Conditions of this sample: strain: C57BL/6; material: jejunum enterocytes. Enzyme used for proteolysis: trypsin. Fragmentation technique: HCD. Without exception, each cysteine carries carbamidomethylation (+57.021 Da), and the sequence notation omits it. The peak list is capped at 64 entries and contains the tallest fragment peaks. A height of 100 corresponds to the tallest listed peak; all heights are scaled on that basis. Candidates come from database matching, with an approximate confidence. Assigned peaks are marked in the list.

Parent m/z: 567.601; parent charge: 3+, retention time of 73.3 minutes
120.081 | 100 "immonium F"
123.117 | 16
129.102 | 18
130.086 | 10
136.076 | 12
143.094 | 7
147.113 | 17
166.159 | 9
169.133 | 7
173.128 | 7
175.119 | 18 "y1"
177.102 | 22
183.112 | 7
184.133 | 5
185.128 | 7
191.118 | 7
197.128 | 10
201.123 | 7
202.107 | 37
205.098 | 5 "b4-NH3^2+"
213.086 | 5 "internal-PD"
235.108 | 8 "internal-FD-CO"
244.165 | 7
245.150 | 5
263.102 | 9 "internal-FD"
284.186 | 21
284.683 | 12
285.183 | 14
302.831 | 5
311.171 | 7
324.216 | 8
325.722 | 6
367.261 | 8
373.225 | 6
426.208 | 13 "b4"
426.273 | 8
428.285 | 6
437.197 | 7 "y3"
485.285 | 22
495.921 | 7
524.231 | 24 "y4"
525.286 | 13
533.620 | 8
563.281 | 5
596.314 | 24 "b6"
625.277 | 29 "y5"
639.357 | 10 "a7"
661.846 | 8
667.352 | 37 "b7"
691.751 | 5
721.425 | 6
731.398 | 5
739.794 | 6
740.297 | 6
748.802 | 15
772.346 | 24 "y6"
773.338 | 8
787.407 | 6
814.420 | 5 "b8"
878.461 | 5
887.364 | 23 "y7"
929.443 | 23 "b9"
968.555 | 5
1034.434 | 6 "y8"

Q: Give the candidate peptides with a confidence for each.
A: GRPDVAAFDFTSMMR [0.99]

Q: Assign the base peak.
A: For m/z 120.081, the assignment is immonium F: the immonium ion of phenylalanine.

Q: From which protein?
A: [F-actin]-monooxygenase MICAL1 (Mical1, Q8VDP3), residues 357 to 371.